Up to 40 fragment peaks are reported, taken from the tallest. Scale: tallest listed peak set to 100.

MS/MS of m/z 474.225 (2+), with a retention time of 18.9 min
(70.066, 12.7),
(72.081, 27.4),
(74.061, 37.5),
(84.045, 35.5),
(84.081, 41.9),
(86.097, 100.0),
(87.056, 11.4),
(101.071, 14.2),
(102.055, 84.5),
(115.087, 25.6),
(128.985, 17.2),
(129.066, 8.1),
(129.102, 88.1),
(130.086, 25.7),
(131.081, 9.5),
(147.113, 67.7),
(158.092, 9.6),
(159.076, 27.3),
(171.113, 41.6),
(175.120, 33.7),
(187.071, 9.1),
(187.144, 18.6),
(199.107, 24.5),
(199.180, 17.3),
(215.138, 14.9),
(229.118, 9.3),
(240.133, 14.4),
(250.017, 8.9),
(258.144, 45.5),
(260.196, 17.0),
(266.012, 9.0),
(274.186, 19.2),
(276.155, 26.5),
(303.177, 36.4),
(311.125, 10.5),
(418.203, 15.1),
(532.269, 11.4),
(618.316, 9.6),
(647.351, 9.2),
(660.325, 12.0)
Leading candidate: TGEQEEVR
Posterior probability: 98%
Formula: C37H62N12O17
Monoisotopic mass: 946.4356 Da
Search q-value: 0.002
Precursor neutral mass: 946.435 Da
Identified fragments:
- 72.081: immonium V
- 74.061: a1
- 84.045: immonium E-H2O
- 101.071: immonium Q
- 102.055: immonium E
- 131.081: a2
- 158.092: y1-NH3
- 159.076: b2
- 175.120: y1
- 274.186: y2
- 532.269: y4
- 660.325: y5

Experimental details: The sample comes from Mycolicibacterium smegmatis MC2 155. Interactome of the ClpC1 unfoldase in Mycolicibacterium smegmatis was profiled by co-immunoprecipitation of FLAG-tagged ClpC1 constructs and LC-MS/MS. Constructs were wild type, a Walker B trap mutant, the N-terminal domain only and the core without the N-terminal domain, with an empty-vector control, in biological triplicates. The protease here was trypsin. Instrument | Q Exactive.